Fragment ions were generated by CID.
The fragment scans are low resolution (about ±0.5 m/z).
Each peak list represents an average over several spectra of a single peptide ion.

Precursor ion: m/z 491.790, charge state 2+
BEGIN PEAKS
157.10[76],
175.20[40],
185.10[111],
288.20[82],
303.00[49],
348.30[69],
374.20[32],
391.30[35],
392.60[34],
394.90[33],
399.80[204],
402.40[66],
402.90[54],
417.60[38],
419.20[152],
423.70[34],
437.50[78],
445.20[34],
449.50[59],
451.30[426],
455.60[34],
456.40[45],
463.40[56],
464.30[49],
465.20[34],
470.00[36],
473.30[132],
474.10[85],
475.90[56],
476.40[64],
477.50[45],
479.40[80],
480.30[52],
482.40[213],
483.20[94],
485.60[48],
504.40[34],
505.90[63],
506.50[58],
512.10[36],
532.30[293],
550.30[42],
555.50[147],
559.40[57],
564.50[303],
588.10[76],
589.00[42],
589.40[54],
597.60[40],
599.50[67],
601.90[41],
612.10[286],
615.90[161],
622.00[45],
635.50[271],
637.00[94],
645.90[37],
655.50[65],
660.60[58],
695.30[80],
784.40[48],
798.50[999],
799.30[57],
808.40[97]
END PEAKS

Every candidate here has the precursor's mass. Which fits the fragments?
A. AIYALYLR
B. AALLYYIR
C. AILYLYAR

(A)
The matched b and y ions number 14 for A, 7 for B and 6 for C.

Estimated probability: 99%
Labelled peaks: y6 (798.50), y3 (451.30), y4 (564.50), b5 (532.30), y5 (635.50), y6++ (399.80), b4 (419.20), b2 (185.10), b7 (808.40), y2 (288.20), b6 (695.30), b3 (348.30), y1 (175.20)